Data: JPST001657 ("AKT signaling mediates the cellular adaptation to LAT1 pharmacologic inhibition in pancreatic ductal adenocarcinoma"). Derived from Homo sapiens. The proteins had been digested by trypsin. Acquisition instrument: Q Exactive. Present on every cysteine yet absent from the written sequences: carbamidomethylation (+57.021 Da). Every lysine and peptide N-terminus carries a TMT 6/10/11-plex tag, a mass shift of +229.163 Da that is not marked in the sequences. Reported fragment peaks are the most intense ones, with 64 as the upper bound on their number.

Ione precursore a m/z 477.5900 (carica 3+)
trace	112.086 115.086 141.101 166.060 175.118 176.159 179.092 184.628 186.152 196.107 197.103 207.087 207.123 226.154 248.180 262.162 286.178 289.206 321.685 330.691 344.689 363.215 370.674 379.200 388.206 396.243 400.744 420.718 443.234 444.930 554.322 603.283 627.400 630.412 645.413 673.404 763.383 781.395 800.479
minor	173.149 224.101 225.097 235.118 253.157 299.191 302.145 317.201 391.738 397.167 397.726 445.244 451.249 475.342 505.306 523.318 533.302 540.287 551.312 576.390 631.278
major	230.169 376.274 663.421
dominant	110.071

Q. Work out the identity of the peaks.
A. 376.27 y1+ +K; 475.34 y2+ +V; 576.39 y3+ +T; 663.42 y4+ +S; 800.48 y5+ +H; 400.74 y5++; 397.17 b1+ +S[Phospho]; 631.28 b3+ +PH; 645.41 y4-H2O+; 391.74 y5-H2O++; 396.24 b2-H3PO4+; 533.30 b3-H3PO4+; 379.20 b5-H3PO4++; 603.28 a3+; 444.93 precursor-H3PO4+++; 197.10 internal-HS-CO; 207.09 internal-HS-H2O; 207.12 internal-PH-CO; 225.10 internal-HS; 235.12 internal-PH; 110.07 Imm-H; 230.17 whole tag

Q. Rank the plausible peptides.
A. {"S[Phospho]PHHSTVK": 0.99}

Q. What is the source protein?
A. Smad nuclear-interacting protein 1 (SNIP1, Q8TAD8), residues 99 to 106.

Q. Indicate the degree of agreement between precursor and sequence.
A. The error is -0.2 ppm, given a calculated m/z of 477.5901.

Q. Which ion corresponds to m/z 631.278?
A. m/z: 631.278 | Ion: b3+ | Description: the first 3 residues (SPH), charge 1+